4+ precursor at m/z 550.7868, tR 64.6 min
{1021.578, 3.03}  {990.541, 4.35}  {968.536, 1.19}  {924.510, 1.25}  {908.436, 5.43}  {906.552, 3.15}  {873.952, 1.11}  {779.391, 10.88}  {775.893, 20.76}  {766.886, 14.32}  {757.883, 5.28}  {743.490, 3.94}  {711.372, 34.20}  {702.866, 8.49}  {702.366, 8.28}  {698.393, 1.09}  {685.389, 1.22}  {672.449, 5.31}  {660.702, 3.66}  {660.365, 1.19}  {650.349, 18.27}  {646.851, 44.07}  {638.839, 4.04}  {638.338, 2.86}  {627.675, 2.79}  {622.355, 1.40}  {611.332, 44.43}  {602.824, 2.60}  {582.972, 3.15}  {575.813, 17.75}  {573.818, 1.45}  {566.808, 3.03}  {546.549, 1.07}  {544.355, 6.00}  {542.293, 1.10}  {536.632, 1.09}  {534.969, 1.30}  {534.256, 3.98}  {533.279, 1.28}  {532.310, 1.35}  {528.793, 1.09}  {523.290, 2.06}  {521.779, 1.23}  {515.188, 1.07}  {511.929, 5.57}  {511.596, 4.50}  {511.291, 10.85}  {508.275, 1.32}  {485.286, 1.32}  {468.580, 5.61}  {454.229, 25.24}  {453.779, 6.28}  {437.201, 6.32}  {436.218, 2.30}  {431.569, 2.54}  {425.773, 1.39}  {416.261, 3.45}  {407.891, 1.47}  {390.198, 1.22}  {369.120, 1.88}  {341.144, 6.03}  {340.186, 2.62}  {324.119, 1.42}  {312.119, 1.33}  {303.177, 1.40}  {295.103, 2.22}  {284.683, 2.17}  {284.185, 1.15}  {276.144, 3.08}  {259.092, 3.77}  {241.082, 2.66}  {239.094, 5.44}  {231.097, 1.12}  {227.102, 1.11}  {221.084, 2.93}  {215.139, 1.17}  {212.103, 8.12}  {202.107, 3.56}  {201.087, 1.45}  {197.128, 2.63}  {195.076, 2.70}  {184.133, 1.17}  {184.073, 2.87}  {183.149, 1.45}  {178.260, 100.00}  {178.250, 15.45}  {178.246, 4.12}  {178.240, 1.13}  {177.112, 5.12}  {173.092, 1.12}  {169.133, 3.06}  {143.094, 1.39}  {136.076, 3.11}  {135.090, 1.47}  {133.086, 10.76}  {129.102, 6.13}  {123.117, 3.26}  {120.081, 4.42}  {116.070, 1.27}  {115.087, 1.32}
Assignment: NPELPVEEAAEDYAKKLRQ (99%)
PTMs: none
Chemical formula: C96H154N26O33
Error: +0.4 ppm
Backbone bonds with an ion: 15 of 18
Protein match: 6-phosphogluconolactonase (PGLS, O95336)
Residues whose order the peaks leave open: N1-P2, P5-V6, R18-Q19
What each peak is:
* 303.177 = y2
* 416.261 = y3
* 544.355 = y4
* 672.449 = y5
* 743.490 = y6
* 906.552 = y7
* 453.779 = y7^2
* 1021.578 = y8
* 511.291 = y8^2
* 575.813 = y9^2
* 611.332 = y10^2
* 407.891 = y10^3
* 646.851 = y11^2
* 431.569 = y11^3
* 711.372 = y12^2
* 775.893 = y13^2
* 873.952 = y15^2
* 582.972 = y15^3
* 212.103 = b2
* 341.144 = b3
* 454.229 = b4
* 650.349 = b6
* 779.391 = b7
* 908.436 = b8
* 566.808 = y9-H2O^2
* 602.824 = y10-NH3^2
* 638.338 = y11-NH3^2
* 702.366 = y12-H2O^2
* 766.886 = y13-H2O^2
* 195.076 = b2-NH3
* 324.119 = b3-NH3
* 436.218 = b4-H2O
* 437.201 = b4-NH3
* 534.256 = b5-NH3
* 622.355 = a6
* 169.133 = int PV-CO
* 173.092 = int EA-CO
* 197.128 = int PV
* 201.087 = int EA
* 227.102 = int PE
* 231.097 = int EE-CO
* 241.082 = int EE-H2O
* 259.092 = int EE
* 340.186 = int PEL
* 136.076 = immonium Y
* 638.839 = y11-NH3^2 isotope
* 702.866 = y12-H2O^2 isotope

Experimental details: Sample from Homo sapiens. The sample: material: brain tumor tissue; clinical group: medulloblastoma; extract: HLA class II immunoprecipitation (Tü39 and L243). Note that the peptides were measured with no protease digestion. Precursors were fragmented using HCD; instrument: Orbitrap Fusion Lumos.